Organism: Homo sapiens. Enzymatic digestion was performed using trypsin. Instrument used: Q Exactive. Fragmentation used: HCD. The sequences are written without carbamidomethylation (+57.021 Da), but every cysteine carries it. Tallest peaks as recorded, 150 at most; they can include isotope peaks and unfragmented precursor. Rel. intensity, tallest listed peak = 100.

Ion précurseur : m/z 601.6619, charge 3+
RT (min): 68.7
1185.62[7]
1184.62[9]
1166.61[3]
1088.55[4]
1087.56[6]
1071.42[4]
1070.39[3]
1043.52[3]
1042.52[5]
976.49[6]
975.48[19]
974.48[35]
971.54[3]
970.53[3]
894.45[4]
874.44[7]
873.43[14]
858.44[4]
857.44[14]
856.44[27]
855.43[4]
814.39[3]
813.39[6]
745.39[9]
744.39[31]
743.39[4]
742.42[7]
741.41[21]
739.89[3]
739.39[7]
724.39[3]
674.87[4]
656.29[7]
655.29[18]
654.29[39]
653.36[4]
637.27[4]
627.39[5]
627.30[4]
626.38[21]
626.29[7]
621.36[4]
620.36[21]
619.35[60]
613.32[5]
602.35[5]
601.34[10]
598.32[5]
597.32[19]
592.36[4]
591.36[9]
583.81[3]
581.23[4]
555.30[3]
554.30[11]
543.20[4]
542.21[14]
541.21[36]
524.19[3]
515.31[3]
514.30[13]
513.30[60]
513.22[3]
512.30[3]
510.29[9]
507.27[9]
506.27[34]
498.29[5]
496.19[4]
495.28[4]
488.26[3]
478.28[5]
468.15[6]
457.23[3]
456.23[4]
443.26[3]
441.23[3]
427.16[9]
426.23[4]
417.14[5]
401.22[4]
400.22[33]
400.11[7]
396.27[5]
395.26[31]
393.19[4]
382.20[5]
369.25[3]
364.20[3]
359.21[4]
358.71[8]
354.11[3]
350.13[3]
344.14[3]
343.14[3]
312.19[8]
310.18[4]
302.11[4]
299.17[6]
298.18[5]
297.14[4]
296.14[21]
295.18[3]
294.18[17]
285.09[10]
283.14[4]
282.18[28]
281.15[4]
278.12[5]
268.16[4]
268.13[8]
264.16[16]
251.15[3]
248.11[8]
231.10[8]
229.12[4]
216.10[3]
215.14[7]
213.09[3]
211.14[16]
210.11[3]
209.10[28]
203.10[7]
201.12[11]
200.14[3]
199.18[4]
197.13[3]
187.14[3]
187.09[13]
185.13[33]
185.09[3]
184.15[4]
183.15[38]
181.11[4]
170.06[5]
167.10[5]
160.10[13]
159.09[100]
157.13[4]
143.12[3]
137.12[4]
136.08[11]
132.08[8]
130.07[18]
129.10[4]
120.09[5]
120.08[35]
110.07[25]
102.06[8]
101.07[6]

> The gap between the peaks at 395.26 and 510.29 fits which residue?
The spacing comes out at 115.03. That corresponds to aspartate (D), residue mass 115.03.

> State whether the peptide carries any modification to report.
Yes, report a heavy SILAC label on R16.

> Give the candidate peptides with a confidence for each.
HASPILPITEFSDIPR[+10.0083] (confidence 99%)

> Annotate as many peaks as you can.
[(102.06, "imm(E)"), (110.07, "imm(H)"), (120.08, "imm(F)"), (181.11, "a2"), (185.13, "y1"), (209.10, "b2"), (210.11, "b2 isotope"), (278.12, "b3-H2O"), (282.18, "y2"), (294.18, "PIT-H2O internal"), (295.18, "PIT-H2O internal isotope"), (296.14, "b3"), (297.14, "b3 isotope"), (298.18, "SPI internal"), (310.18, "b6 2+"), (312.19, "PIT internal"), (350.13, "FSD internal"), (358.71, "b7 2+"), (359.21, "b7 2+ isotope"), (393.19, "b4"), (395.26, "y3"), (396.27, "y3 isotope"), (441.23, "PITE internal"), (478.28, "a5"), (488.26, "b5-H2O"), (506.27, "b5"), (507.27, "b5 isotope"), (510.29, "y4"), (583.81, "y10-H2O 2+"), (591.36, "a6"), (592.36, "a6 isotope"), (597.32, "y5"), (598.32, "y5 isotope"), (619.35, "b6"), (620.36, "b6 isotope"), (621.36, "b6 2nd isotope"), (744.39, "y6"), (745.39, "y6 isotope"), (855.43, "y7-H2O"), (873.43, "y7"), (874.44, "y7 isotope"), (974.48, "y8"), (975.48, "y8 isotope"), (976.49, "y8 2nd isotope"), (1087.56, "y9"), (1088.55, "y9 isotope"), (1166.61, "y10-H2O"), (1184.62, "y10"), (1185.62, "y10 isotope")]